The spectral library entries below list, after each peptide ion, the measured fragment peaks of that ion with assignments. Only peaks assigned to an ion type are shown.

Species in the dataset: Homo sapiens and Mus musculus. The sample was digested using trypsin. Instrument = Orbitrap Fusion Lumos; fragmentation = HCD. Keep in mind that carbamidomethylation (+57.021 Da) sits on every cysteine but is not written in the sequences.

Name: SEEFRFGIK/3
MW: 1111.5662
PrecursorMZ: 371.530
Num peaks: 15
147.113 79 y1
189.087 100 a2
217.082 30 b2
317.219 11 y3
384.233 34 y6²⁺
415.209 9 internal EFR-H2O
433.220 11 internal EFR
439.749 32 y7-H2O²⁺
448.754 39 y7²⁺
464.288 14 y4
504.270 22 y8-H2O²⁺
508.268 15 internal FRFG
513.275 12 y8²⁺
620.389 12 y5
767.455 20 y6
Reliability: 0.99